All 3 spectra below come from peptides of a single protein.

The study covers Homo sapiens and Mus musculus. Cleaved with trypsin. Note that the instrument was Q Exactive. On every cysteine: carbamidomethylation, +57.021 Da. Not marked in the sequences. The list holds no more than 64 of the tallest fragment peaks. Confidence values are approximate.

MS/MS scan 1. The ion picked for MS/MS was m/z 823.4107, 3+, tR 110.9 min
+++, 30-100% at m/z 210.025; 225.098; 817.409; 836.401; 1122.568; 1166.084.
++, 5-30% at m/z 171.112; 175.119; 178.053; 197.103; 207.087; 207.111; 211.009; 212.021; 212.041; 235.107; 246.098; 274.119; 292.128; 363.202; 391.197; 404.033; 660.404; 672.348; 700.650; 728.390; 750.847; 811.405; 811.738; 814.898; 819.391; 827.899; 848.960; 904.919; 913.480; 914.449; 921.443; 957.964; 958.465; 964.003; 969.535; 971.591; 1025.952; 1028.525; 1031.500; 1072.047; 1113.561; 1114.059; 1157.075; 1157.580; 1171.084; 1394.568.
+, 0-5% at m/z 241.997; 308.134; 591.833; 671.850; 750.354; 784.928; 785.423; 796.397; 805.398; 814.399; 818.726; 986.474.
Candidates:
1) HSTSETEQLLCGRPPDLTALSR [0.99]
Identified fragments: 1122.57 is y20++, 817.41 is precursor-H2O+++, 1166.08 is y21++, 225.10 is b2, 1114.06 is y20-NH3++, 660.40 is y6, 1072.05 is y19++, 969.54 is y9, 207.09 is b2-H2O, 964.00 is y17++, 175.12 is y1, 1113.56 is y20-H2O++, 848.96 is y15++, 1157.58 is y21-NH3++, 1028.53 is y18++, 728.39 is y13++, 197.10 is a2, 913.48 is y16++, 904.92 is b16++, 672.35 is y12++ 13C, 1157.08 is y21-H2O++, 750.35 is b13++, 308.13 is b3-H2O, 671.85 is y12++, 785.42 is y14++ 13C, 591.83 is y11++, 784.93 is y14++

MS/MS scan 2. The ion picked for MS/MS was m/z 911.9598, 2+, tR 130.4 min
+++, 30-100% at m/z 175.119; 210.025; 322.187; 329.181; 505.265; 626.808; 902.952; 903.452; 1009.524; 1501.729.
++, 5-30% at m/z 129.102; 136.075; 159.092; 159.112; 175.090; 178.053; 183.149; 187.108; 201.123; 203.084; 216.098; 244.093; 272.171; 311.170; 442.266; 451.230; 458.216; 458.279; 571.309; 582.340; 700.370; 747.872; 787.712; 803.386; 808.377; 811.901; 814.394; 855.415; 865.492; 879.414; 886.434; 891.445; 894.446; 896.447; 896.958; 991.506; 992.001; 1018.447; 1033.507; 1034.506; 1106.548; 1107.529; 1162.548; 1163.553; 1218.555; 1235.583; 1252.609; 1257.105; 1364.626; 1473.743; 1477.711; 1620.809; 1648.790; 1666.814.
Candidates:
1) ISQLEQDLASMREFR [0.99]
Identified fragments: 322.19 is y2, 505.27 is y8++, 903.45 is precursor-NH3++, 902.95 is precursor-H2O++, 175.12 is y1, 1009.52 is y8, 626.81 is y10++, 1501.73 is b13, 329.18 is b3, 814.39 is b7, 1364.63 is y11-NH3, 311.17 is b3-H2O, 1107.53 is y9-NH3, 808.38 is y6-NH3, 855.42 is y14++, 1235.58 is y10-NH3, 879.41 is y7-NH3, 1648.79 is b14, 1477.71 is y12-NH3, 1106.55 is y9-H2O, 991.51 is y8-H2O, 1473.74 is a13, 216.10 is int. SQ, 451.23 is y3, 442.27 is b4, 811.90 is y13++, 803.39 is y13-NH3++, 571.31 is b5, 747.87 is y12++, 1252.61 is y10, 201.12 is b2, 896.45 is y7, 244.09 is int. QD, 1620.81 is a14

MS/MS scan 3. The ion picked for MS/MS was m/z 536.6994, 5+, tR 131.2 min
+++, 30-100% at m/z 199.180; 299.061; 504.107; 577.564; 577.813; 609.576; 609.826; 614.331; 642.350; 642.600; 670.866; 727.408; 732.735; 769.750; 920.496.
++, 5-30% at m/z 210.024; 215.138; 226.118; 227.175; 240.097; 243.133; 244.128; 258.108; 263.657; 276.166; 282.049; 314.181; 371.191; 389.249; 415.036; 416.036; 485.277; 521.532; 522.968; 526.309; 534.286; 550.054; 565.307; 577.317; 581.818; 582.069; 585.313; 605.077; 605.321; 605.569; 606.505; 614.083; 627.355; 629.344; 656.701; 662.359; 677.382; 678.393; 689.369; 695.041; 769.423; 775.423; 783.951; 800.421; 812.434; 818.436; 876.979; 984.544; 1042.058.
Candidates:
1) ILEQIDKSGELISLREEVTHLTR [0.99]
Identified fragments: 199.18 is a2, 670.87 is y11++, 727.41 is y12++, 920.50 is y16++, 732.74 is y19+++, 783.95 is y13++, 695.04 is y18+++, 775.42 is y20+++, 215.14 is int. LT, 227.18 is b2, 389.25 is y3, 656.70 is y17+++, 240.10 is int. EQ-H2O, 243.13 is int. LE, 876.98 is y15++, 605.32 is b11-NH3++, 522.97 is y13+++, 526.31 is y4, 818.44 is y21+++, 258.11 is int. EQ, 263.66 is y4++, 627.36 is y5, 1042.06 is y18++, 371.19 is int. LEQ, 485.28 is y12+++, 244.13 is int. DK, 314.18 is y5++, 276.17 is y2, 662.36 is y11-NH3++

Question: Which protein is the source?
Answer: Sperm-associated antigen 5 (SPAG5, Q96R06, Homo sapiens).

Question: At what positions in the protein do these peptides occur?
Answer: HSTSETEQLLCGRPPDLTALSR (410-431), ISQLEQDLASMREFR (596-610), ILEQIDKSGELISLREEVTHLTR (1055-1077).

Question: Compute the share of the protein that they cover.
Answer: 5%, that is 60 of 1193 residues.